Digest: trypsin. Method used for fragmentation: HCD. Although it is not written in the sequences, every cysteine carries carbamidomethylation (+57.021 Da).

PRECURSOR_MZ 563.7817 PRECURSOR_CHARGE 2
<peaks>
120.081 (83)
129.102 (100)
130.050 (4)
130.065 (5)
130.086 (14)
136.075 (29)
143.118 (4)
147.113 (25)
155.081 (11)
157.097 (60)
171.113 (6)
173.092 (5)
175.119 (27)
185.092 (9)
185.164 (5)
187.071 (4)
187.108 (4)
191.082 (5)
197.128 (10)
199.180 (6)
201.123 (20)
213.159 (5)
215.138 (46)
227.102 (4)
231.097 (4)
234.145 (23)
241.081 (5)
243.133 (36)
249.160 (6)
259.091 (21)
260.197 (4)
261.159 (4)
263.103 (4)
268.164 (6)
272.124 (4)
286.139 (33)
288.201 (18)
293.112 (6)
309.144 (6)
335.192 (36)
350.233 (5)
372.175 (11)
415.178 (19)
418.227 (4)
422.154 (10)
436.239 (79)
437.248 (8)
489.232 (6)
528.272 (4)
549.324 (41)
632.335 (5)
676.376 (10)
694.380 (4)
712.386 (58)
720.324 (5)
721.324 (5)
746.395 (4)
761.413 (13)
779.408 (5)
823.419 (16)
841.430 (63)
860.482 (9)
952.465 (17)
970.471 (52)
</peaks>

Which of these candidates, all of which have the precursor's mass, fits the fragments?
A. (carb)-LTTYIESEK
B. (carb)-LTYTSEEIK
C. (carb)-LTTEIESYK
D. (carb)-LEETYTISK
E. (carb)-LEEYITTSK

Answer: E, (carb)-LEEYITTSK.

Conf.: 0.99
Peak assignments: [(129.102, "a1"), (436.239, "y4"), (841.430, "y7"), (157.097, "b1"), (712.386, "y6"), (970.471, "y8"), (215.138, "IT internal"), (549.324, "y5"), (335.192, "y3"), (286.139, "b2"), (136.075, "immonium Y"), (147.113, "y1"), (234.145, "y2"), (259.091, "EE internal"), (415.178, "b3"), (952.465, "y8-H2O"), (823.419, "y7-H2O"), (130.086, "y1-NH3"), (422.154, "EEY internal"), (197.128, "IT-H2O internal"), (293.112, "EY internal"), (241.081, "EE-H2O internal"), (694.380, "y6-H2O"), (231.097, "EE-CO internal"), (418.227, "y4-H2O")]